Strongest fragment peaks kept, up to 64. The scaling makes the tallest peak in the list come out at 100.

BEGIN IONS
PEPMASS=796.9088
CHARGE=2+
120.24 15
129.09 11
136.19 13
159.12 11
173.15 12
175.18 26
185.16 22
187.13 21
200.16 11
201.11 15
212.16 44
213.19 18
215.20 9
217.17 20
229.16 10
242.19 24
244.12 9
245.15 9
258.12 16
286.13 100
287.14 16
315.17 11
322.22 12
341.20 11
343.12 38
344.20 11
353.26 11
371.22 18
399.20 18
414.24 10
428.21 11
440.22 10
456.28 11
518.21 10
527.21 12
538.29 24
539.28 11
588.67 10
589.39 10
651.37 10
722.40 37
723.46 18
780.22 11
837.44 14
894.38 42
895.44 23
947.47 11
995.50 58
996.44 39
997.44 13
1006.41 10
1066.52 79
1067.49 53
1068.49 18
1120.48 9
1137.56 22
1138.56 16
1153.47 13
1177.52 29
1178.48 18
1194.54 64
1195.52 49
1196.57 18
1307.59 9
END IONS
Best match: ADVIQATGDAICIFR (prob. 0.99)
Modifications: none
Mass error: +0.1 ppm
Share of listed intensity explained: 59%
From protein: FACT complex subunit SSRP1 (SSRP1, Q08945)
Measured neutral mass: 1591.803 Da
Order taken from the database: A1-D2, C12-I13
Peak labels: b3 = 286.13; y10 = 1066.52; y11 = 1194.54; y9 = 995.50; y10 iso1 = 1067.49; y11 iso1 = 1195.52; y8 = 894.38; y9 iso1 = 996.44; y6 = 722.40; y11-NH3 = 1177.52; y1 = 175.18; y4 = 538.29; y8 iso1 = 895.44; b2 = 187.13; b4 = 399.20; a4 = 371.22; y11-NH3 iso1 = 1178.48; y6 iso1 = 723.46; a3 = 258.12; y7 = 837.44; b5 = 527.21; y2 = 322.22; a2 = 159.12; y4 iso1 = 539.28; y5 = 651.37; y12 = 1307.59

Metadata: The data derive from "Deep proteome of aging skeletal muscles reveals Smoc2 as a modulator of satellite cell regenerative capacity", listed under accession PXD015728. The analysed material came from Homo sapiens. Digestion of the proteins employed trypsin. For these measurements the instrument was Orbitrap Fusion Lumos. Low-resolution MS/MS; allow 0.5 m/z on fragment masses.